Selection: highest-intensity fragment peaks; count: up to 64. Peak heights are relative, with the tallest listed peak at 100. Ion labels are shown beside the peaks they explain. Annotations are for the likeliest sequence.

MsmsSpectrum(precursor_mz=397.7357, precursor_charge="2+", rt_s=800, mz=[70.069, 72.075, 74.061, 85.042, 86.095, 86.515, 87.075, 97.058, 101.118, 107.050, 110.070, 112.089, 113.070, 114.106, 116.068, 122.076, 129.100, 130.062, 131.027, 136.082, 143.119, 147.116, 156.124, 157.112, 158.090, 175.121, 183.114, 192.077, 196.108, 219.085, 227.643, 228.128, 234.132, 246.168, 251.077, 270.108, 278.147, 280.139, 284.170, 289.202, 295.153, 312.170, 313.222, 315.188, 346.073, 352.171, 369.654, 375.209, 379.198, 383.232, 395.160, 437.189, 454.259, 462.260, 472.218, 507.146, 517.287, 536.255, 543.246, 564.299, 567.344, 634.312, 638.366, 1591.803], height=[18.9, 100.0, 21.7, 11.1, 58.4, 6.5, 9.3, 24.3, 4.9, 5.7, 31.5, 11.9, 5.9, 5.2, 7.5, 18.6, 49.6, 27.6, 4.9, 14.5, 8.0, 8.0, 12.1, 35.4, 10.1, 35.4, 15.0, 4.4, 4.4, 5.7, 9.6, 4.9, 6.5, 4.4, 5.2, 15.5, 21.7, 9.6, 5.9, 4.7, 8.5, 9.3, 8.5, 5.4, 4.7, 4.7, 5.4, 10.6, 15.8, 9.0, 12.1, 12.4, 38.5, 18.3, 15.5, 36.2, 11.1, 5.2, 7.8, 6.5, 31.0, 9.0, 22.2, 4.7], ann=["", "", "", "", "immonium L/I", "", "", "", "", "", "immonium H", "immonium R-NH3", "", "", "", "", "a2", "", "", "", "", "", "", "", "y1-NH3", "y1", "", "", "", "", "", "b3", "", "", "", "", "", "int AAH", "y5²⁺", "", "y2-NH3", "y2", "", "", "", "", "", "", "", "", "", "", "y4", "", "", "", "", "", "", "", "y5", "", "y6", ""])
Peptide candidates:
1) GVAIAAHR [99%]
Modified residues: none | Elemental formula: C34H59N13O9 | Monoisotopic mass: 793.4559 Da | Share of listed intensity explained: 33% | Cleavages seen: 5 of 7 | Protein: Uncharacterized protein LOC102654799 (LOC102654799, A0A7M7MWM1) | Neutral mass: 793.457 Da | Specificity: one end was not made by the enzyme

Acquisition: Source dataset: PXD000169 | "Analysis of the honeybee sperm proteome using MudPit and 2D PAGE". The material is from Apis mellifera. Experimental condition: material: sperm; time: adult male, 2-3 weeks after emergence; method: MudPIT, strong cation exchange then C18, Agilent QTOF. The peptides come from proteins digested with trypsin.